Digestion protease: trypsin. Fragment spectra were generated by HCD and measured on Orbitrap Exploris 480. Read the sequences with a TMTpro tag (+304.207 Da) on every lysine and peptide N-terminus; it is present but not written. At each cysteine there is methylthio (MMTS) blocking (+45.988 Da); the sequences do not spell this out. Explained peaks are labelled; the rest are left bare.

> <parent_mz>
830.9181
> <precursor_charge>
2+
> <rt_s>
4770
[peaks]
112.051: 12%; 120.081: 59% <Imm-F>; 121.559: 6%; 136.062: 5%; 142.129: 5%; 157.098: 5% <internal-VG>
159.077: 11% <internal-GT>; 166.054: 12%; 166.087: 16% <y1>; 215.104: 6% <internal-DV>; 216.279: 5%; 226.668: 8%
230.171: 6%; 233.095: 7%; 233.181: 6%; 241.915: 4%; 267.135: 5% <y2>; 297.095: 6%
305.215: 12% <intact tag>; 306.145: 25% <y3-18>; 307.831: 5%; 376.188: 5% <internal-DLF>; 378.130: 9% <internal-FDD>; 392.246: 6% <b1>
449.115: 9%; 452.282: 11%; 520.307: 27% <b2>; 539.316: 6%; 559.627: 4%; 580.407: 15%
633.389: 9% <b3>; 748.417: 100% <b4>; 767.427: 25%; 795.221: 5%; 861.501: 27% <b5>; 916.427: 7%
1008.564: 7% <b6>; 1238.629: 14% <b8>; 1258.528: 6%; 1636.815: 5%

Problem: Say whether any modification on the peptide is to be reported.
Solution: No.

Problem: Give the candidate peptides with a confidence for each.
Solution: SQLDLFDDVGTF
Estimated confidence: confident
Next best: none

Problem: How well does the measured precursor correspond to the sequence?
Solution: Computed m/z 830.9231, giving -6.0 ppm error.

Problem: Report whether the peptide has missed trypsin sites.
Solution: Zero.